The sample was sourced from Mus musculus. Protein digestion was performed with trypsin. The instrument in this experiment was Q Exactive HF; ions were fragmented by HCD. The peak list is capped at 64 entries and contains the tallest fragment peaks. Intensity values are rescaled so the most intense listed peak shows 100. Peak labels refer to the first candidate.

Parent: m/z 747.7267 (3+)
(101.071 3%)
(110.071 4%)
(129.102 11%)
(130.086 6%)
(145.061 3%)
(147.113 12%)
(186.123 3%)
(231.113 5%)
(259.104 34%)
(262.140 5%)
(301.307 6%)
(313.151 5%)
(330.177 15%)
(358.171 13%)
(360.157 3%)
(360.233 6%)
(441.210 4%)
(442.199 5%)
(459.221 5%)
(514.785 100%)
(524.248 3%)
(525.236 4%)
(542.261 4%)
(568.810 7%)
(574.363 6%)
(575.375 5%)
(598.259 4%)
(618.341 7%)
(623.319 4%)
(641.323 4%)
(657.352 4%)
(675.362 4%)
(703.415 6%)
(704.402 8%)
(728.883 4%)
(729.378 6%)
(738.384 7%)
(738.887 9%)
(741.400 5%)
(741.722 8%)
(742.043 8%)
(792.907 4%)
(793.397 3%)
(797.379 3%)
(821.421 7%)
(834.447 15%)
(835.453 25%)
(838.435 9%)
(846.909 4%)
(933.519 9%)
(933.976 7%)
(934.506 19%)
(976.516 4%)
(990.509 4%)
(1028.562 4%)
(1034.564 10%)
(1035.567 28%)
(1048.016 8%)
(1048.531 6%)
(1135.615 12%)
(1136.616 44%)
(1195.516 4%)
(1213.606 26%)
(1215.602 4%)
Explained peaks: y1 +K = 147.113 | y2 +D = 262.140 | y6 = 657.352 | y11 = 1213.606 | b9 = 1028.562 | b9++ = 514.785 | b13++ = 728.883 | b14++ +Q = 792.907 | b15++ +G = 821.421 | b17++ +PQ = 933.976 | b18++ +I = 990.509 | y1-H2O = 129.102 | y1-NH3 = 130.086 | parent-H2O+++ = 741.722 | parent-NH3+++ = 742.043 | internal PFD = 360.157 | imm. Q = 101.071 | b13++ M+1 = 729.378
Interpretation: RRIVGSPFDPTTEQGPQIDK (confidence 0.90)
Formula: C97H157N29O32 | Calculated mass: 2240.1549 Da | Taxon: Mus musculus | Measured neutral mass: 2240.158 Da | Stretches of unproven order: R1-D9, P10-E13, P16-Q17